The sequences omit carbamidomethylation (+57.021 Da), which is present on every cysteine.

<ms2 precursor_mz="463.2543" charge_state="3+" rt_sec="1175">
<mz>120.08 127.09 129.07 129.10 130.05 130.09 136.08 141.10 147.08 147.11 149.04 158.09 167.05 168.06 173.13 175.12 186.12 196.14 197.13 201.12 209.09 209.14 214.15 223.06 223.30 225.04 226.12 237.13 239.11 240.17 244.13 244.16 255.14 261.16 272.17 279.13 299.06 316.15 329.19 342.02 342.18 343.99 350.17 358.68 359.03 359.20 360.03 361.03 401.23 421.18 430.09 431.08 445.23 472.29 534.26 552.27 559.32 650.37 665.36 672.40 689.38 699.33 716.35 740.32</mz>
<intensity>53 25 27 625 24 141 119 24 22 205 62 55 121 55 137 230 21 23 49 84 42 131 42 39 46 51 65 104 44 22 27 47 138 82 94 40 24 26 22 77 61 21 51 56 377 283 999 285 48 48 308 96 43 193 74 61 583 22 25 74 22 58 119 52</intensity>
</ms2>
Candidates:
1. KKEQSDISISPR (firm, 99%)
Calculated monoisotopic mass: 1386.7467 Da; Intensity explained: 37%; Backbone bonds with an ion: 7 of 11; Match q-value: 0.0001; Taxon: Mus musculus; Measured neutral mass: 1386.741 Da; Order not shown by the fragments: E3-D6
Explained peaks:
* 129.10 = b2(2+)
* 158.09 = y1-17
* 175.12 = y1
* 240.17 = b2-17
* 255.14 = y2-17
* 272.17 = y2
* 316.15 = int(SDI)
* 342.18 = y3-17
* 350.17 = b6-17(2+)
* 358.68 = b6(2+)
* 359.20 = y3
* 472.29 = y4
* 559.32 = y5
* 672.40 = y6
* 699.33 = b6-17
* 716.35 = b6

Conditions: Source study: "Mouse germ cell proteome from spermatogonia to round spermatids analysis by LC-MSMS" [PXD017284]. Organism(s): Mus musculus. Recorded for this sample: material: male germ cells; fraction: fraction 2. Protease used: trypsin. Fragmentation by HCD; spectra measured on Q Exactive HF.